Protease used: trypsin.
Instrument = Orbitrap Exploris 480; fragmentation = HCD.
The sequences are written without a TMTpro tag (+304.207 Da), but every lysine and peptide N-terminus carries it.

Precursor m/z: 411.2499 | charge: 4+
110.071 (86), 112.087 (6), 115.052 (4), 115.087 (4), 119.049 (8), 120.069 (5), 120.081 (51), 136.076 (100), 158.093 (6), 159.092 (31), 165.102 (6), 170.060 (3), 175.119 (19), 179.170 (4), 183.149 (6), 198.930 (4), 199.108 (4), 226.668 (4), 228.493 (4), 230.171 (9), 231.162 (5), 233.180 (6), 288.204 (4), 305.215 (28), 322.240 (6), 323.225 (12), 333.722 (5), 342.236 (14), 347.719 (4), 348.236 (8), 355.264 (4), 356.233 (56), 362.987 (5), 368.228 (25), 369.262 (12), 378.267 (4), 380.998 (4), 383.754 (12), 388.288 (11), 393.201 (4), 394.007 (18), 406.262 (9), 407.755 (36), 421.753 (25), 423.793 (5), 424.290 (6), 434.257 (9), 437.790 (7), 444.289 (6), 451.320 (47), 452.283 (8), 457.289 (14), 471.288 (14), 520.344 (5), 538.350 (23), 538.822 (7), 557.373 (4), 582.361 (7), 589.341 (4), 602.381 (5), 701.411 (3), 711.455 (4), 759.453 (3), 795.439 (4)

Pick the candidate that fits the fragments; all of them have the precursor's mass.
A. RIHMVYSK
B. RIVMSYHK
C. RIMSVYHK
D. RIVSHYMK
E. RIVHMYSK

Answer: A
Count the b and y ions that match: 8 for A, 2 for B, 2 for C, 3 for D and 5 for E.

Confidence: 99%
Interpreted peaks: 451.320 -> y1+ | 538.350 -> y2+ | 701.411 -> y3+ | 231.162 -> b1++ | 711.455 -> b3+ | 356.233 -> b3++ | 421.753 -> b4++ | 471.288 -> b5++ | 520.344 -> y2-H2O+ | 557.373 -> b2-NH3+ | 347.719 -> b3-NH3++ | 110.071 -> imm(H) | 112.087 -> imm(R-NH3) | 136.076 -> imm(Y) | 305.215 -> intact tag